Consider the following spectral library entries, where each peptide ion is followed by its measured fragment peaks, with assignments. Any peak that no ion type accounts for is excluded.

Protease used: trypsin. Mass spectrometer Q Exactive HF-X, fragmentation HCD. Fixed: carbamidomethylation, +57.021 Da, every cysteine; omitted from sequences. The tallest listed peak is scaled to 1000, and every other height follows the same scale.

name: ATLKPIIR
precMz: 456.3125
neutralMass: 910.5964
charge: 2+
mz_values: [145.099,155.083,173.094,175.121,268.168,313.725,420.792,447.305,498.346,626.443,739.530]
intensity_values: [83,38,126,202,112,81,103,146,1000,216,155]
assignment: ["a2","b2-H2O","b2","y1","b3-H2O","y5++","y7++","precursor-H2O++","y4","y5","y6"]
Probability: 98%

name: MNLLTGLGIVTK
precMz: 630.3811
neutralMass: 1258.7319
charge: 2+
mz_values: [104.055,129.104,130.088,147.115,187.147,197.131,199.183,200.142,201.126,215.142,218.099,227.179,228.137,229.067,230.153,246.094,248.164,329.184,331.183,341.223,342.153,347.233,359.179,371.232,442.272,460.317,517.341,687.449,770.482,788.498,883.571,901.584,1014.668,1128.719]
intensity_values: [264,50,19,63,33,33,61,78,27,54,48,30,65,97,19,1000,111,34,30,55,24,147,484,23,80,26,114,260,29,594,37,351,167,42]
assignment: ["Imm-M","y1-H2O","y1-NH3","y1","internal LT-CO","internal LT-H2O","internal LL-CO","internal NL-CO","internal VT","internal LT","a2","internal LL","internal NL","b2-NH3","y2-H2O","b2","y2","internal TGLG","a3","internal NLL","b3-NH3","y3","b3","internal GIVT","internal NLLT","y4","y5","y7","y8-H2O","y8","y9-H2O","y9","y10","y11"]
Probability: 99%